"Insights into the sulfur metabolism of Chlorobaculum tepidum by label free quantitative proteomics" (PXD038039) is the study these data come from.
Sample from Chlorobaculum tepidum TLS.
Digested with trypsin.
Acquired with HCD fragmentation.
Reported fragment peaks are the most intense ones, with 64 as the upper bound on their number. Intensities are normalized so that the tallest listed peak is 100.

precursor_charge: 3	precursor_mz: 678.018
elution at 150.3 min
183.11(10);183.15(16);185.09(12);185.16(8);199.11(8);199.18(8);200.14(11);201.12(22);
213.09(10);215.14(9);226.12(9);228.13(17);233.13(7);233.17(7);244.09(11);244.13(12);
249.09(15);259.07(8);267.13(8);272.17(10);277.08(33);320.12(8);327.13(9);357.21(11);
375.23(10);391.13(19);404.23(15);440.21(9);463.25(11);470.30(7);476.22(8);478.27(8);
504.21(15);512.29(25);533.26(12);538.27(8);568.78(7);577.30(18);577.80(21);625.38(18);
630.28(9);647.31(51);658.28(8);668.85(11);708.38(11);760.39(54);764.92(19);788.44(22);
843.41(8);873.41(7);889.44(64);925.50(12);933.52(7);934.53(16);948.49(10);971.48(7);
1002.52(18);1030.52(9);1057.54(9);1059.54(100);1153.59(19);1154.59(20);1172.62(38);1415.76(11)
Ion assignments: y3 +QTR = 404.23; y4 +E = 533.26; y5 +N = 647.31; y6 +L = 760.39; y7 +E = 889.44; y8 +I = 1002.52; y9 +G = 1059.54; y10 +L = 1172.62; y12 +DK = 1415.76; y12^2 = 708.38; y13^2 +L = 764.92; b2 +M(ox)E = 277.08; b3 +N = 391.13; b4 +I = 504.21; b9 = 1030.52; y5-NH3 = 630.28; b2-CH4SO = 213.09; b2-H2O = 259.07; b3-CH4SO = 327.13; b4-CH4SO = 440.21; a2 = 249.09; a4 = 476.22; internal NI-CO = 200.14; internal NI = 228.13; internal EN = 244.09; internal DK = 244.13; internal LDK = 357.21; internal ILDK = 470.30
Best candidate: M(ox)ENILDKLGIELNEQTR
Conf.: very high
Monoisotopic mass: 2031.0307 Da
Explained intensity: 59%
Bonds covered: 12 of 16
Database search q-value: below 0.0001
Protein match: Lipoprotein, putative (CT0872, Q8KE20)
Protein positions: 1-17
Residues the ladder does not order: M1-E2, D6-K7, Q15-R17